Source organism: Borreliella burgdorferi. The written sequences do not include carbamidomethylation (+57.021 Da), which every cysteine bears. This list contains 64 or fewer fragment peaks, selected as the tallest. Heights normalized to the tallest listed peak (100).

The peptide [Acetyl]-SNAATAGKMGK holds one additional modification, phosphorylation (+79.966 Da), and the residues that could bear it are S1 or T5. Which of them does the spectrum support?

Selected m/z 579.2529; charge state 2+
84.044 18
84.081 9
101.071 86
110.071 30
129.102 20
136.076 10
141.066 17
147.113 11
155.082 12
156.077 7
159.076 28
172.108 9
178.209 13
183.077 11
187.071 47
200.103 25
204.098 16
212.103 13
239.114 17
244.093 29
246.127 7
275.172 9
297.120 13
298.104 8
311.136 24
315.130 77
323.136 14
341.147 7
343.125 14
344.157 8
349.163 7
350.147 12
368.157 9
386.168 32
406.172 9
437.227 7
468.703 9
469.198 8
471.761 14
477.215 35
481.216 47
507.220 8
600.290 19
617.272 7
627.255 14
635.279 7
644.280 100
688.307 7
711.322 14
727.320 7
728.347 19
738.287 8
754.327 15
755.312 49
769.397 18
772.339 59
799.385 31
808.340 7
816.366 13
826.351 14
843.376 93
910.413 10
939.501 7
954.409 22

b3+ at 315.130, y7+ at 772.339 and y8+ at 843.376 can be matched with the modification on T5, but not with it on S1. T5 is the modified position, so the peptide reads [Acetyl]-SNAAT[Phospho]AGKMGK.

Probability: 99%
Peaks accounted for:
84.081,immonium K-NH3
129.102,y1-H2O+
147.113,y1+
244.093,b2+
297.120,b3-H2O+
298.104,b3-NH3+
315.130,b3+
368.157,b4-H2O+
386.168,b4+
754.327,y7-H2O+
755.312,y7-NH3+
772.339,y7+
826.351,y8-NH3+
843.376,y8+